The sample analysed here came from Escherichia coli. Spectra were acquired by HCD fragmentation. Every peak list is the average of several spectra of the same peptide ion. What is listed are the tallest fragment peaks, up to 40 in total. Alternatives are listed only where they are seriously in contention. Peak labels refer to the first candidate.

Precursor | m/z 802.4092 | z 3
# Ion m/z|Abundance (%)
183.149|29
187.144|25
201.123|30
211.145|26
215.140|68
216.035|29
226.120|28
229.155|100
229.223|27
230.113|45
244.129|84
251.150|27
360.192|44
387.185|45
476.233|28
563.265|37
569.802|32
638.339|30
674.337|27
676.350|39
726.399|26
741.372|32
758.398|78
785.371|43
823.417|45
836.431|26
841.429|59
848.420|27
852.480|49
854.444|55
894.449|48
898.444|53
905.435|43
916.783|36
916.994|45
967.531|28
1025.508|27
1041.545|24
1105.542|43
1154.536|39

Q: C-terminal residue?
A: Lysine [K].

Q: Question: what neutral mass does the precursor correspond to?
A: 2404.206 Da, from (m/z − 1.00728) × 3.

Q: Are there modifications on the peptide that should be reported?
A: No, none to report.

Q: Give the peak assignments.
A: 476.233 y4, 563.265 y5 +S, 676.350 y6 +L, 823.417 y7 +F, 894.449 y8 +A, 1154.536 y10 +EM, 854.444 b7, 967.531 b8 +I, 569.802 b10++ +NG, 387.185 y3-H2O, 836.431 b7-H2O, 230.113 a2

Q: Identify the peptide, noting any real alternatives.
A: EQIRQAQINGLEMAFLSAEEK (prob. 99%)

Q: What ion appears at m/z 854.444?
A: Peak at m/z 854.444, assigned b7: the first 7 residues (EQIRQAQ), charge 1+.

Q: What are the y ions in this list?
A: y4, y5, y6, y7, y8 and y10.

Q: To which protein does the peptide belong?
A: Adenosine deaminase (add, P22333), residues 303 to 323.